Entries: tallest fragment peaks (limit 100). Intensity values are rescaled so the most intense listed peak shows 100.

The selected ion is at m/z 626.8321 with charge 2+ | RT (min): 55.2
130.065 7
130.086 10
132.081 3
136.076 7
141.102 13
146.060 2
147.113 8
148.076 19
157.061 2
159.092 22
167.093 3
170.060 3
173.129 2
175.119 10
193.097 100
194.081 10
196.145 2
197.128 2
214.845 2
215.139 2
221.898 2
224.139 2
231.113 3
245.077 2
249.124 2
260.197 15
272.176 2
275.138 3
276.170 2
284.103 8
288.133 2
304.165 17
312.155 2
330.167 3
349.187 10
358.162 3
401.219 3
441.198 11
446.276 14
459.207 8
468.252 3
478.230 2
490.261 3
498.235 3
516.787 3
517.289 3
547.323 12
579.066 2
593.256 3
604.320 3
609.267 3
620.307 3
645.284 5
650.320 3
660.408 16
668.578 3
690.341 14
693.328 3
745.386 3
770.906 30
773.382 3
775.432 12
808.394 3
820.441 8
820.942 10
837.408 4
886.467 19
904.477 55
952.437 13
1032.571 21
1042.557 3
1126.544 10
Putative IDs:
1) (cam)-YKEDLTWLK	very likely
Modified residues: carbamidomethylation on the N-terminus
Precursor mass error: -0.2 ppm
Share of listed intensity explained: 58%
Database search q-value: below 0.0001
Neutral mass: 1251.650 Da
Assignments: 130.086 y1-NH3, 136.076 immonium Y, 147.113 y1, 159.092 immonium W, 193.097 a1, 197.128 LT-H2O internal, 215.139 LT internal, 245.077 ED internal, 260.197 y2, 288.133 TW internal, 312.155 DLT-H2O internal, 330.167 DLT internal, 349.187 b2, 358.162 EDL internal, 401.219 LTW internal, 446.276 y3, 459.207 EDLT internal, 478.230 b3, 516.787 y8²⁺, 517.289 y8²⁺ isotope, 547.323 y4, 593.256 b4, 660.408 y5, 775.432 y6, 886.467 y7-H2O, 904.477 y7, 1032.571 y8

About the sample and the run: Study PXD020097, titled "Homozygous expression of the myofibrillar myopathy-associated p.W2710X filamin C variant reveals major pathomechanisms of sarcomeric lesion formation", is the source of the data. The analysed material came from Mus musculus. The proteins had been digested by trypsin. Spectrometer: Q Exactive.